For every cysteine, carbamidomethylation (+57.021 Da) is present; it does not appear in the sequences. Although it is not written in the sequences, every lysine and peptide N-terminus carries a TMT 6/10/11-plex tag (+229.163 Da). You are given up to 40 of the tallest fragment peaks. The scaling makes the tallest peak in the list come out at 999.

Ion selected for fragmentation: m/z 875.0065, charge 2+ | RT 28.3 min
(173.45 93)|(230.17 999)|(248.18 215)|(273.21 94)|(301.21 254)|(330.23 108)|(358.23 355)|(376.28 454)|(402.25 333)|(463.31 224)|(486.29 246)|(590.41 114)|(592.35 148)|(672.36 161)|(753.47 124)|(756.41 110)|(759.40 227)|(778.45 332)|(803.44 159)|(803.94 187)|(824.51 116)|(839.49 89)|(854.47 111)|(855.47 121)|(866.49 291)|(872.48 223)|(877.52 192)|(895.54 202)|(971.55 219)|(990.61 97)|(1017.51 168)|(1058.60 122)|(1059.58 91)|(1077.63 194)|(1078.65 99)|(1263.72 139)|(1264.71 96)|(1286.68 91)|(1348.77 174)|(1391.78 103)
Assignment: QQWSLVSVESK
Confidence: fairly confident, 90%
Theoretical neutral mass: 1747.9874 Da | Intensity explained: 65% | Neutral mass: 1747.998 Da
Peak labels: 376.28 y(1), 463.31 y(2), 592.35 y(3), 778.45 y(5), 877.52 y(6), 990.61 y(7), 1077.63 y(8), 1263.72 y(9), 1391.78 y(10), 358.23 b(1), 486.29 b(2), 672.36 b(3), 759.40 b(4), 872.48 b(5), 971.55 b(6), 1058.60 b(7), 1286.68 b(9), 854.47 b(5)-H2O, 855.47 b(5)-NH3, 330.23 a(1), 866.49 p-NH3++, 230.17 intact tag

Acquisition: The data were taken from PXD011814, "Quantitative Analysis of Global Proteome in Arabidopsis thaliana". Material from Arabidopsis thaliana was analysed. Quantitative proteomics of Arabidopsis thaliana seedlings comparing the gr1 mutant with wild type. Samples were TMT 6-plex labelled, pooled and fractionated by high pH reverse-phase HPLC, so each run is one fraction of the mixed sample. Recorded for this sample: material: seedling. The protease used was trypsin. The instrument in this experiment was Q Exactive; ions were fragmented by HCD.